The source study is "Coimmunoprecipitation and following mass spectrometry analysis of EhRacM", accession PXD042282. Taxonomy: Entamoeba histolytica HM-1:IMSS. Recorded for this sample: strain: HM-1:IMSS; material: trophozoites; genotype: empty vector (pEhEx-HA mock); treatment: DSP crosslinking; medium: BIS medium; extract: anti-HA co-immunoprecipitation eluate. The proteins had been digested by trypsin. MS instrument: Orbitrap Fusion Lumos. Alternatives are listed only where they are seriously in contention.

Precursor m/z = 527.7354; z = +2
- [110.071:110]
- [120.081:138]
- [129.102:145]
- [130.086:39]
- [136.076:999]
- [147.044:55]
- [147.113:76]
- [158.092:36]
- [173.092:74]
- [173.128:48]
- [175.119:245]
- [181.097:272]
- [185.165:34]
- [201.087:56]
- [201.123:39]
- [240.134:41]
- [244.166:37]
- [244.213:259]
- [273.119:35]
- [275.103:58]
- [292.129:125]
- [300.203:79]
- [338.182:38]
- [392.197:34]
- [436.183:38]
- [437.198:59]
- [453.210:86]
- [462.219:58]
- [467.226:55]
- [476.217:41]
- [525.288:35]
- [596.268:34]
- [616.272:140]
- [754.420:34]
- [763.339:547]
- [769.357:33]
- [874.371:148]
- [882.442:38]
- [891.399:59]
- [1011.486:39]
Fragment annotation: y1 +R (175.119); y3 +YD (453.210); y4 +Y (616.272); y5 +F (763.339); y6 +Q (891.399); b2 +YQ (292.129); y1-NH3 (158.092); y2-NH3 (273.119); y3-NH3 (436.183); y6-NH3 (874.371); y6-H2O++ (437.198); b2-NH3 (275.103); immonium F (120.081); immonium Y (136.076)
Candidate sequences:
- YQFYYDR [99%]
Explained intensity: 60%
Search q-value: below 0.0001
Protein match: Sulfotransferase (EHI_181190, C4M5Z1)
Position in protein: 434-440
Taxon: Entamoeba histolytica
Residues whose order the peaks leave open: Y5-D6